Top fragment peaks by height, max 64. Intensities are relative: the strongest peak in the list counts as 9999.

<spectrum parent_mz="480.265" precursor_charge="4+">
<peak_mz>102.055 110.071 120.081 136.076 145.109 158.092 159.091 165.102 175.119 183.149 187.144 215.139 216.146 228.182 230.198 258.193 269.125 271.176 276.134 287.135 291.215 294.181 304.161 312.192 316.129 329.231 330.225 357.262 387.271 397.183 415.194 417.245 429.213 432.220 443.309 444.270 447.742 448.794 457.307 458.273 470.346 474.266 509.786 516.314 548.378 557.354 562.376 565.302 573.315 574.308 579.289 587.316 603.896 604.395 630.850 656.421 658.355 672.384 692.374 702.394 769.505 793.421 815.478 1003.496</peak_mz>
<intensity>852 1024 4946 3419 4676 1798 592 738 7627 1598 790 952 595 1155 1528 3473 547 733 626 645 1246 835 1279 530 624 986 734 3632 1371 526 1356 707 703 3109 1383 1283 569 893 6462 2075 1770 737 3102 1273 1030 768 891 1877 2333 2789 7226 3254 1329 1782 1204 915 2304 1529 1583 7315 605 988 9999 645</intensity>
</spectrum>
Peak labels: 175.119 is y_1 +R | 304.161 is y_2 +E | 417.245 is y_3 +L | 474.266 is y_6^2 +K[iTRAQ4plex]EE | 509.786 is y_7^2 +A | 574.308 is y_8^2 +E | 630.850 is y_9^2 +L | 216.146 is b_1 +[iTRAQ4plex]-A | 329.231 is b_2 +L | 458.273 is b_3 +E | 587.316 is b_4 +E | 658.355 is b_5 +A | 158.092 is y_1-17 | 287.135 is y_2-17 | 565.302 is y_8-18^2 | 102.055 is imm(E) | 145.109 is cleaved tag
Putative peptide: [iTRAQ4plex]-ALEEALEAK[iTRAQ4plex]EELER (prob. 99%)
PTMs: an iTRAQ 4-plex tag on the N-terminus and an iTRAQ 4-plex tag on K9
Theoretical neutral mass: 1917.0299 Da
Explained intensity: 29%
Backbone bonds with an ion: 11 of 13
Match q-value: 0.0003
Protein: Myosin-11 (Myh11, O08638)
Residues: 1491-1504
Organism: Mus musculus
Stretches of unproven order: K9-E11

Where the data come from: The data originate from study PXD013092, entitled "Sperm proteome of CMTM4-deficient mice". Derived from Mus musculus. Sample conditions: material: sperm; itraq mix: Cmtm4 knockout and wild type. For digestion, trypsin was used. For these measurements the instrument was Q Exactive.